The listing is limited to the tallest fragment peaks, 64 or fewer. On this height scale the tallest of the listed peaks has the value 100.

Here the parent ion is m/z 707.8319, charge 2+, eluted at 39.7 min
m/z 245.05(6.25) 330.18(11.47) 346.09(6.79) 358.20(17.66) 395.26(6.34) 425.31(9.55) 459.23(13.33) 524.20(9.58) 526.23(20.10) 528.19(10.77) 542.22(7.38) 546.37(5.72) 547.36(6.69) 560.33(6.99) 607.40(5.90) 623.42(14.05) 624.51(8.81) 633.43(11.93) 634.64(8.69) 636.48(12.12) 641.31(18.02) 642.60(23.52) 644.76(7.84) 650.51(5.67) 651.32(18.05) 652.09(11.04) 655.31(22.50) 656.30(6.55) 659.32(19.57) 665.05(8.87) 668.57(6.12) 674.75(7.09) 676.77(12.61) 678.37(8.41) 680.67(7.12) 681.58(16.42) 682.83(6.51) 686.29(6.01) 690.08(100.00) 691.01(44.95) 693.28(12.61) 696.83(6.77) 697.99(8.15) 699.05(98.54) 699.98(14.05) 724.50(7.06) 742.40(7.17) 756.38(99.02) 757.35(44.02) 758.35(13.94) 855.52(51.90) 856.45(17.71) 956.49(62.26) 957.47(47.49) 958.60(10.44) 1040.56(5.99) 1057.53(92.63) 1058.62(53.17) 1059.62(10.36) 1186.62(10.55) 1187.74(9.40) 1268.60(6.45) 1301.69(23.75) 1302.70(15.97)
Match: LN(+0.98)ETTVTETYDK
Estimated probability: 0.98
Competing matches: none
Modifications: deamidation on N2; Elemental formula: C60H95N13O26; Explained intensity: 64%; Backbone bonds with an ion: 10 of 11; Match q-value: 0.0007; Protein: Listeria/Bacterioides repeat-containing protein (SAMN02745229_03511, A0A1M6DFM6); Protein positions: 1255-1266
Annotation: 245.05 = y2-NH3 | 330.18 = a3 | 358.20 = b3 | 425.31 = y3 | 459.23 = b4 | 526.23 = y4 | 542.22 = b5-H2O | 560.33 = b5 | 641.31 = b6-H2O | 651.32 = y11^2 | 655.31 = y5 | 656.30 = y5 iso1 | 659.32 = b6 | 699.05 = p-H2O^2 | 742.40 = b7-H2O | 756.38 = y6 | 757.35 = y6 iso1 | 855.52 = y7 | 856.45 = y7 iso1 | 956.49 = y8 | 957.47 = y8 iso1 | 1040.56 = y9-NH3 | 1057.53 = y9 | 1058.62 = y9 iso1 | 1186.62 = y10 | 1187.74 = y10 iso1 | 1268.60 = b11 | 1301.69 = y11 | 1302.70 = y11 iso1

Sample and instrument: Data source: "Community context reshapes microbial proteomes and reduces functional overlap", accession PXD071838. Cleavage enzyme: trypsin. Fragmentation method: CID. Fragment masses are of low resolution, good to about 0.5 m/z.